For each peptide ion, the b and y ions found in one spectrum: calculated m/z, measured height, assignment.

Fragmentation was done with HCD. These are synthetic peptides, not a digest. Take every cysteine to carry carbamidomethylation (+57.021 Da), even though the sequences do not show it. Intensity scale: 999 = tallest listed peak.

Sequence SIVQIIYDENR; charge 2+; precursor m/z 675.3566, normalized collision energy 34
175.119 122 y1
201.123 599 b2
289.162 162 y2
300.192 162 b3
348.651 6 y5++
405.193 9 y6++
418.204 286 y3
428.250 142 b4
533.231 168 y4
541.334 54 b5
696.295 552 y5
809.379 999 y6
922.463 806 y7
1050.521 435 y8
1149.590 284 y9
1175.594 11 b10

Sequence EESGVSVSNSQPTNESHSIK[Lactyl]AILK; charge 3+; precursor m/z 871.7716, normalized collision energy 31
147.113 413 y1
187.144 5 y3++
259.092 568 b2
260.197 438 y2
346.124 87 b3
373.281 203 y3
403.146 288 b4
444.318 182 y4
502.214 196 b5
534.824 24 y9++
589.246 65 b6
599.346 20 y10++
644.434 269 y5
656.367 35 y11++
688.315 41 b7
706.891 51 y12++
755.417 999 y13++
757.518 82 y6
819.446 72 y14++
844.550 174 y7
862.963 273 y15++
889.390 14 b9
919.984 128 y16++
963.500 799 y17++
976.422 13 b10
981.609 205 y8
1013.034 165 y18++
1056.550 816 y19++
1068.641 230 y9
1104.480 12 b11
1106.084 35 y20++
1134.595 68 y21++
1178.111 51 y22++
1197.684 107 y10
1311.727 59 y11
1412.774 47 y12
1509.827 813 y13
1637.886 12 y14
1724.918 6 y15

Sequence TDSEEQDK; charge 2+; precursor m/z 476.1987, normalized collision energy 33
147.113 999 y1
217.082 227 b2
262.140 314 y2

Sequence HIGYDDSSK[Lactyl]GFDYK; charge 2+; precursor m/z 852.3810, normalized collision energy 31
147.113 395 y1
251.150 999 b2
308.172 59 b3
310.176 552 y2
425.203 110 y3
471.235 108 b4
538.238 8 b9++
566.749 31 b10++
586.262 57 b5
629.293 262 y5
698.799 33 y11++
701.289 183 b6
779.328 18 b13++
783.852 14 y13++
829.409 28 y6
875.353 62 b8
916.441 30 y7
1003.473 83 y8
1075.469 152 b9
1118.500 99 y9
1132.491 41 b10
1233.527 74 y10
1279.559 79 b11
1394.586 162 b12
1396.590 19 y11
1453.612 716 y12
1566.696 171 y13

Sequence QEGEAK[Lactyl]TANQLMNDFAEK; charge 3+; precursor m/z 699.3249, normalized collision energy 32
147.113 839 y1
258.108 370 b2
276.155 501 y2
347.193 251 y3
427.689 98 y7++
444.173 33 b4
444.209 297 b8++
484.231 222 y8++
494.261 654 y4
609.288 994 y5
621.802 80 b11++
687.322 265 b12++
691.324 86 y12++
723.331 673 y6
854.371 999 y7
875.391 36 b15++
887.411 120 b8
967.455 859 y8
1129.512 141 b10
1209.557 178 y10
1242.596 13 b11
1381.642 42 y12

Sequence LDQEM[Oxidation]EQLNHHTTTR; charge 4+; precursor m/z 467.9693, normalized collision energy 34
175.119 336 y1
229.118 277 b2
276.167 77 y2
308.164 311 y5++
357.177 134 b3
376.694 519 y6++
377.214 204 y3
433.715 454 y7++
478.262 893 y4
486.219 198 b4
490.257 420 y8++
547.586 65 y13+++
554.286 216 y9++
615.321 999 y5
618.808 474 y10++
692.325 180 y11++
752.380 340 y6
756.847 181 y12++
866.423 270 y7
979.507 121 y8

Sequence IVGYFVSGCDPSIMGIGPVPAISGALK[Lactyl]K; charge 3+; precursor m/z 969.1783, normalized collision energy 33
147.113 206 y1
213.160 253 b2
270.181 124 b3
347.229 175 y2
478.792 333 y9++
531.350 116 y4
580.313 127 b5
588.372 149 y5
675.404 277 y6
788.488 202 y7
956.578 999 y9
1152.699 629 y11
1209.720 629 y12
1379.826 113 y14

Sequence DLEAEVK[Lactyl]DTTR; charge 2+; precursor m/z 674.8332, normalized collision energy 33
175.119 327 y1
229.118 644 b2
276.167 81 y2
358.161 388 b3
377.214 285 y3
429.198 118 b4
492.241 385 y4
692.357 614 y5
791.426 740 y6
920.468 770 y7
991.505 999 y8
1120.548 489 y9